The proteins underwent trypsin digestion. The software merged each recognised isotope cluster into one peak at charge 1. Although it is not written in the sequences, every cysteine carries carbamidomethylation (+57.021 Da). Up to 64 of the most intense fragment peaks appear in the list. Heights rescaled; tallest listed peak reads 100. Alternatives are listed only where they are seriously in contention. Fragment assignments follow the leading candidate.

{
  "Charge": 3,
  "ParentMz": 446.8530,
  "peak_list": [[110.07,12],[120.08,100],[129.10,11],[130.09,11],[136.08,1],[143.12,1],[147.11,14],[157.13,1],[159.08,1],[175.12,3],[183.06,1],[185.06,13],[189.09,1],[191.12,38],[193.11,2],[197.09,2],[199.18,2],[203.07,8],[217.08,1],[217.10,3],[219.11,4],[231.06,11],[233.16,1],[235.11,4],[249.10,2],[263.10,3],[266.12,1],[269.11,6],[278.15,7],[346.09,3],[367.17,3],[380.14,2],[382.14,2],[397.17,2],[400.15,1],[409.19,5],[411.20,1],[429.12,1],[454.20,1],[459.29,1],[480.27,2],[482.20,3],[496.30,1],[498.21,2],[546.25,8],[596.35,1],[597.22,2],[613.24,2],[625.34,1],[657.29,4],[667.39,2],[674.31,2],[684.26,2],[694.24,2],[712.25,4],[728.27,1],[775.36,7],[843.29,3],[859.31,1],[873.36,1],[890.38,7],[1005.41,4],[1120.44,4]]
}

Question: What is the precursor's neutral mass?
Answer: The value is 1337.537 Da, the product of (m/z − 1.00728) and 3.

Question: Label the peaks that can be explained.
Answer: y1 (147.11) | y2 (278.15) | y3 (409.19) | y4 (546.25) | y5 (674.31) | y6 (775.36) | y7 (890.38) | y8 (1005.41) | y9 (1120.44) | b2 (219.11) | y1-H2O (129.10) | y1-NH3 (130.09) | y5-NH3 (657.29) | y7-NH3 (873.36) | a2 (191.12) | int. DT-CO (189.09) | int. DD-CO (203.07) | int. DT (217.08) | int. DD (231.06) | int. FD-CO (235.11) | int. FD (263.10) | int. QH (266.12) | int. HM (269.11) | int. DDD (346.09) | int. TQH (367.17) | int. QHM (397.17) | int. HMM (400.15) | int. DTQH (482.20) | int. TQHM (498.21) | imm(H) (110.07) | imm(F) (120.08)

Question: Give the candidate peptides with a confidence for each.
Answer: AFDDDTQHMMK (prob. 99%)